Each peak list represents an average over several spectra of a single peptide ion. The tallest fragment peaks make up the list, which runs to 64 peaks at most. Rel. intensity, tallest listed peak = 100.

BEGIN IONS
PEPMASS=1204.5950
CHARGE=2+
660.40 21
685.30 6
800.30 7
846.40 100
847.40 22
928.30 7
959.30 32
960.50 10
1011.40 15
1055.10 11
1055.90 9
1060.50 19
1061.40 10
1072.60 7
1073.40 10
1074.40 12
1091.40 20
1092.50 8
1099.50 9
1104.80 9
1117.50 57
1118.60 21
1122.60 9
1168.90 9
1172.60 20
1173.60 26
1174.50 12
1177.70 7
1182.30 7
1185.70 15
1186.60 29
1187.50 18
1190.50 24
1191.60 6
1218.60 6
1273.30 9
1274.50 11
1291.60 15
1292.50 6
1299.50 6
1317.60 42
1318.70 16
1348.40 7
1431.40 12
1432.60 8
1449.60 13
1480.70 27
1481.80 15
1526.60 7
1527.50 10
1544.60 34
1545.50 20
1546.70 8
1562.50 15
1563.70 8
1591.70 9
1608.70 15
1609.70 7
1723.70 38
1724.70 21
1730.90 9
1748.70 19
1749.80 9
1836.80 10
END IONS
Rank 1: AEVSNAIDQYVTGTIGEGEDLVK
Chance of being right: 99%
Next best: -
Calculated monoisotopic mass: 2407.1755 Da; Bond coverage: 13 of 22; Protein's organism: Rattus norvegicus
Assigned peaks: y8 at 846.40, y11 at 1117.50, y13 at 1317.60, y16 at 1723.70, b15-18 at 1544.60, y9 at 959.30, y14 at 1480.70, b11 at 1190.50, y8 13C at 847.40, y6 at 660.40, y16 13C at 1724.70, y11 13C at 1118.60, b15-18 13C at 1545.50, b10 at 1091.40, b17 at 1748.70, y10 at 1060.50, y13 13C at 1318.70, b12 at 1291.60, y15 at 1608.70, y19^2 at 1011.40, y14 13C at 1481.80, b14 at 1449.60, b10-17 at 1074.40, b12-17 at 1274.50, y20^2 at 1055.10, y17 at 1836.80, b10-18 at 1073.40, y10 13C at 1061.40, y11-18 at 1099.50, y15-17 or a16 at 1591.70, b17 13C at 1749.80, b10 13C at 1092.50, b8 at 800.30, y15 13C at 1609.70, b9 at 928.30, b12 13C at 1292.50, y13-18 at 1299.50, b7 at 685.30, b11 13C at 1191.60, y12 at 1218.60

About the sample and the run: The biological material was derived from Rattus norvegicus. Fragmentation method: CID. Low-resolution MS/MS; allow 0.5 m/z on fragment masses.